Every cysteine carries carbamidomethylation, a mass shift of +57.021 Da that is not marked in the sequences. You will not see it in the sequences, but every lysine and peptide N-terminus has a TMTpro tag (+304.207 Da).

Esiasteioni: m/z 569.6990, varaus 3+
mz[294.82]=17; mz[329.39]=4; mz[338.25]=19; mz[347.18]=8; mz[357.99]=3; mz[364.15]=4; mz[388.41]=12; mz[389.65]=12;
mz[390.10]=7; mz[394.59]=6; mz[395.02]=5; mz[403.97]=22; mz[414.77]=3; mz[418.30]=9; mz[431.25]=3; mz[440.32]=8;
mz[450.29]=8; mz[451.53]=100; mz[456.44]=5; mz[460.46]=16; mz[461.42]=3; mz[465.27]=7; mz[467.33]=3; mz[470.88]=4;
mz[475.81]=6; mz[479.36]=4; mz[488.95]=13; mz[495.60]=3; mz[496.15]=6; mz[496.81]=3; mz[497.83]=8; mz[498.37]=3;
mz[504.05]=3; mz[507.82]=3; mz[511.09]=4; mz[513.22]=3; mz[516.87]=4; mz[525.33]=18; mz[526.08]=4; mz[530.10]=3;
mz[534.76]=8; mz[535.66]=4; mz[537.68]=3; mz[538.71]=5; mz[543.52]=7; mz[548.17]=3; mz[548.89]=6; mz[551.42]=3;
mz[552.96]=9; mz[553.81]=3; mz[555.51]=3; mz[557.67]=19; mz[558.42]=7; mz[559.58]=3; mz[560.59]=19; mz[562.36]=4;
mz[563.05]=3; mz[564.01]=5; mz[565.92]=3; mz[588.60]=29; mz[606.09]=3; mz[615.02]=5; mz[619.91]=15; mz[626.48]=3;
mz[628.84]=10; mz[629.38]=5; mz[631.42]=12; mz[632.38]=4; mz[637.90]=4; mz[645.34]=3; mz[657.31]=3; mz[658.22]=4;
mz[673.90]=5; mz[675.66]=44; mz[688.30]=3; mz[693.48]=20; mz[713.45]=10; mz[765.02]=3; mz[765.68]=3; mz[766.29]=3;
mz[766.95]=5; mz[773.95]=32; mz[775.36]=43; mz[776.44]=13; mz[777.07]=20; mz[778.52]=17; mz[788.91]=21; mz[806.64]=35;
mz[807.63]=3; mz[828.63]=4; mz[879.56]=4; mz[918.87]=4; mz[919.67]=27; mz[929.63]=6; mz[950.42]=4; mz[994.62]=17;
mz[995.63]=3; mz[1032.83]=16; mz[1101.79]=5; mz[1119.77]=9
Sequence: IFQLLISHK - near certain, 99%
Mods: only the fixed ones; Elemental formula: C69[13C]14H137N15[15N]4O18; Mass error: +0.7 ppm; Share of listed intensity explained: 38%; Taxon: Mus musculus; Neutral mass: 1706.075 Da
Marked peaks:
mz,ion
451.53,y1 or y5^2+
675.66,y3
806.64,b4
588.60,y2
919.67,b5
403.97,b4^2+
693.48,b3
560.59,b7^2+
294.82,y2^2+
460.46,b5^2+
1032.83,b6
1119.77,b7
418.30,b1
807.63,b4 13C

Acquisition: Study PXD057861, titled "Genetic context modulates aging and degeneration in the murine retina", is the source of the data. Taxon: Mus musculus. Digested with trypsin. For these measurements the instrument was Orbitrap Eclipse and fragmentation was done by CID. Low-resolution MS/MS; allow 0.5 m/z on fragment masses.